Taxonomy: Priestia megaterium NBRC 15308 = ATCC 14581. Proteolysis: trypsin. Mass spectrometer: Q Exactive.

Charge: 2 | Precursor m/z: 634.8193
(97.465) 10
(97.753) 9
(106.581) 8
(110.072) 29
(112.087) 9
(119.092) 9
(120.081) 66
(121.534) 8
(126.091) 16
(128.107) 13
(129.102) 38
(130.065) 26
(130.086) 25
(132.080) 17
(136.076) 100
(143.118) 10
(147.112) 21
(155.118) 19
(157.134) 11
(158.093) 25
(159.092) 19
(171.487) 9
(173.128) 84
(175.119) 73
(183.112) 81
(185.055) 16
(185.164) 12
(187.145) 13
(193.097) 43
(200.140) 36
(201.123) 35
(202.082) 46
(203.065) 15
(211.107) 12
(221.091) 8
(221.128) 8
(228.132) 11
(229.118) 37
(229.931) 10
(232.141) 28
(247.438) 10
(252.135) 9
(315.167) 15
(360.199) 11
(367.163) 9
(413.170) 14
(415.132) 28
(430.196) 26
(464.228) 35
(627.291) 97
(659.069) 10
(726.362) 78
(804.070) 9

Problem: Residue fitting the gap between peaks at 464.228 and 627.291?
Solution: Difference 163.063, in line with tyrosine (Y) (residue mass 163.063).

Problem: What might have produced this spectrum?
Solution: {"LDSNLVYTMGR": "very strong"}

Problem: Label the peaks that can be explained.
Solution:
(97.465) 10 [unassigned]
(97.753) 9 [unassigned]
(106.581) 8 [unassigned]
(110.072) 29 [unassigned]
(112.087) 9 [Imm-R-NH3]
(119.092) 9 [unassigned]
(120.081) 66 [unassigned]
(121.534) 8 [unassigned]
(126.091) 16 [unassigned]
(128.107) 13 [unassigned]
(129.102) 38 [unassigned]
(130.065) 26 [unassigned]
(130.086) 25 [unassigned]
(132.080) 17 [unassigned]
(136.076) 100 [Imm-Y]
(143.118) 10 [unassigned]
(147.112) 21 [unassigned]
(155.118) 19 [unassigned]
(157.134) 11 [unassigned]
(158.093) 25 [y1-NH3]
(159.092) 19 [unassigned]
(171.487) 9 [unassigned]
(173.128) 84 [unassigned]
(175.119) 73 [y1]
(183.112) 81 [unassigned]
(185.055) 16 [unassigned]
(185.164) 12 [unassigned]
(187.145) 13 [unassigned]
(193.097) 43 [unassigned]
(200.140) 36 [unassigned]
(201.123) 35 [a2]
(202.082) 46 [unassigned]
(203.065) 15 [unassigned]
(211.107) 12 [b2-H2O]
(221.091) 8 [unassigned]
(221.128) 8 [unassigned]
(228.132) 11 [unassigned]
(229.118) 37 [b2]
(229.931) 10 [unassigned]
(232.141) 28 [y2]
(247.438) 10 [unassigned]
(252.135) 9 [unassigned]
(315.167) 15 [internal SNL]
(360.199) 11 [unassigned]
(367.163) 9 [unassigned]
(413.170) 14 [b4-NH3]
(415.132) 28 [unassigned]
(430.196) 26 [b4]
(464.228) 35 [y4]
(627.291) 97 [y5]
(659.069) 10 [unassigned]
(726.362) 78 [y6]
(804.070) 9 [unassigned]

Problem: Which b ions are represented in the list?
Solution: b2 and b4.

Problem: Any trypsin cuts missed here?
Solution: No site was missed.

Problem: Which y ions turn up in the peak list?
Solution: y1, y2, y4, y5 and y6.